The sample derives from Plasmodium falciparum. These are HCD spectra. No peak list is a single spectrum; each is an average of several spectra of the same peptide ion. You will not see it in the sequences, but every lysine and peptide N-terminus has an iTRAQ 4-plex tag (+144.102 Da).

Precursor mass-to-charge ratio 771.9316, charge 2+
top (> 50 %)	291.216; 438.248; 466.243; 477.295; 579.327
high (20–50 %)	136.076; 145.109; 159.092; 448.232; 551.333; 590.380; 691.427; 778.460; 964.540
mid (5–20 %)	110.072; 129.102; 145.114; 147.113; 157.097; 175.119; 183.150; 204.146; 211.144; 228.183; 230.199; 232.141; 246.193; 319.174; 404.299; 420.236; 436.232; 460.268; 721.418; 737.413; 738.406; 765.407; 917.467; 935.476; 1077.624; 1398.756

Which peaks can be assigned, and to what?
y1 +K (291.22); y2 +W (477.30); y3 +L (590.38); y4 +T (691.43); y5 +S (778.46); y6 +W (964.54); y7 +L (1077.62); b1 +S (232.14); b2 +S (319.17); b3 +F (466.24); b4 +L (579.33); b5 +W (765.41); y2-NH3 (460.27); b3-H2O (448.23); b7-H2O (935.48); a1 (204.15); a3 (438.25); a4 (551.33); a5 (737.41); imm W (159.09); whole tag (145.11)

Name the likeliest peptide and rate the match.
SSFLWSTLWK (firm)

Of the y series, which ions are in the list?
y1, y2, y3, y4, y5, y6 and y7.

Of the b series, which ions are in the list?
b1, b2, b3, b4 and b5.